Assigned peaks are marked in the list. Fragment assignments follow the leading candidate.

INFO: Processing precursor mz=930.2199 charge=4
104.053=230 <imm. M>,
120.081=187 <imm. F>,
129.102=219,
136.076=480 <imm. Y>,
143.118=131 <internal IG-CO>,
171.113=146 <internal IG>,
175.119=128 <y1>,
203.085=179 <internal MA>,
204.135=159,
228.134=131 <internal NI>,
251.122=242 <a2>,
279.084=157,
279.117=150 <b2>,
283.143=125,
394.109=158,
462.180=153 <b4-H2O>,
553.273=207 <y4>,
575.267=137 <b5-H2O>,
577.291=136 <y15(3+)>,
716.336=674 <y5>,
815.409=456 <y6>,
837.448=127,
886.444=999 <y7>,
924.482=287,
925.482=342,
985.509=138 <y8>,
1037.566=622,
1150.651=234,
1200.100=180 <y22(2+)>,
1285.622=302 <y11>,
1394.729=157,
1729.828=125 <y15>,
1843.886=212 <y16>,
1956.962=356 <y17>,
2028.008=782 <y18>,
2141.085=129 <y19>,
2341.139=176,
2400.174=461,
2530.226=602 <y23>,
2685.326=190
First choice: MFNSIGVIGLGVMGSNIALNMANKGENVAVYNYTR
ID confidence: 0.90
Not ruled out: none found
Modified residues: none
Molecular formula: C162H261N45O49S3
Mass error: +0.8 ppm
Share of listed intensity explained: 69%
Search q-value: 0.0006
From protein: 6-phosphogluconate dehydrogenase, NAD(+)-dependent, decarboxylating (gntZ, P12013)
Residues: 1-35
Residues whose order the peaks leave open: M1-F2, N3-V12, G14-N16, M21-K24, G25-N27, N32-T34

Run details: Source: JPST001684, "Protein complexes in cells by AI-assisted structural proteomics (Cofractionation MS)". The analysed material came from Bacillus subtilis subsp. subtilis str. 168. Experimental condition: strain: 168. Digested with trypsin. Spectra from Q Exactive.